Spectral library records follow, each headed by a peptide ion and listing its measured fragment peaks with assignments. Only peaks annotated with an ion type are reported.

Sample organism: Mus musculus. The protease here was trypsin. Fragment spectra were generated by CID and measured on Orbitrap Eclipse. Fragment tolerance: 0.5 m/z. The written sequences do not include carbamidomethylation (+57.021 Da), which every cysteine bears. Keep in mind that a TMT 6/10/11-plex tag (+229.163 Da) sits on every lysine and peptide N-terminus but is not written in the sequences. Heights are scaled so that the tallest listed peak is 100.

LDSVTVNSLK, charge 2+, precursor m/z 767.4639
343.4,18 "b1"
376.4,31 "y1"
458.3,82 "b2"
459.4,9 "b2 M+1"
489.4,14 "y2"
545.3,31 "b3"
644.5,40 "b4"
690.6,64 "y4"
758.5,100 "prec-H2O(2+)"
844.6,30 "b6"
890.6,63 "y6"
958.7,15 "b7"
989.5,10 "y7"
1045.6,12 "b8"
1076.6,81 "y8"
1158.7,23 "b9"
1191.7,39 "y9"
Match confidence: confident, 99%

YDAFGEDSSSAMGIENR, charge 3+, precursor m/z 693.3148
289.2,6 "y2"
418.2,22 "y3"
531.3,9 "y4"
579.4,38 "b3"
588.3,45 "y5"
589.3,8 "y5 M+1"
592.3,18 "b9-H2O(2+)"
644.9,12 "b10(2+)"
648.6,7 "y12(2+)"
671.3,100 "b11-H2O(2+)"
676.9,6 "y13(2+)"
719.5,29 "y6"
745.8,23 "b12(2+)"
774.4,26 "b13(2+)"
785.9,5 "y15(2+)"
790.5,13 "y7"
831.2,17 "b14(2+)"
877.4,9 "y8"
878.4,6 "y8 M+1"
912.5,9 "b6"
964.5,7 "y9"
Match confidence: confident, 99%

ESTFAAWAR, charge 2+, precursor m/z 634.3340
229.2,6 "y2-NH3"
331.2,8 "a1"
359.2,19 "b1"
415.3,11 "y3-NH3"
432.2,7 "y3"
446.4,7 "b2"
503.3,7 "y4"
529.3,4 "b3-H2O"
547.3,17 "b3"
548.5,4 "b3 M+1"
574.3,13 "y5"
625.3,65 "prec-H2O(2+)"
694.4,12 "b4"
721.5,14 "y6"
765.4,33 "b5"
822.4,15 "y7"
836.5,100 "b6"
909.5,47 "y8"
910.6,4 "y8 M+1"
994.5,8 "a7"
1022.6,28 "b7"
1093.6,41 "b8"
Match confidence: confident, 99%

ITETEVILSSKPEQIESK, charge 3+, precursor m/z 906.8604
343.3,7 "b1"
376.4,12 "y1"
463.3,20 "y2"
592.3,7 "y3"
705.5,8 "y4"
709.1,14 "y8(2+)"
752.4,11 "y9(2+)"
803.5,40 "b5"
830.8,100 "b11(2+)"
833.5,15 "y5"
884.5,17 "b6-H2O"
885.5,7 "b6-H2O M+1"
943.5,9 "b13(2+)"
958.8,7 "y13(2+)"
1015.7,23 "b7"
1023.2,7 "y14(2+)"
1059.5,93 "y7"
1060.5,27 "y7 M+1"
1073.7,9 "y15(2+)"
1128.8,43 "b8 or b16(2+)"
1138.4,18 "y16(2+)"
1188.9,79 "y17(2+)"
1591.0,7 "y10"
1591.8,7 "y10 M+1"
Match confidence: confident, 99%

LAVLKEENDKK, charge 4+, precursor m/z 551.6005
367.4,97 "y2(2+)"
376.4,21 "y1"
481.8,27 "y4(2+)"
492.6,19 "b5(2+)"
621.3,94 "b7(2+) or y10(3+)"
678.4,31 "b8(2+)"
736.2,100 "b9(2+)"
Match confidence: confident, 99%

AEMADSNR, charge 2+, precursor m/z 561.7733
175.1,3 "y1"
301.3,6 "b1"
376.2,71 "y3"
430.3,8 "b2"
543.4,11 "b3-H2O"
552.8,77 "prec-H2O(2+)"
632.2,8 "b4"
693.4,8 "y6"
747.3,100 "b5"
822.4,8 "y7"
834.3,4 "b6"
948.4,11 "b7"
Match confidence: probable, 95%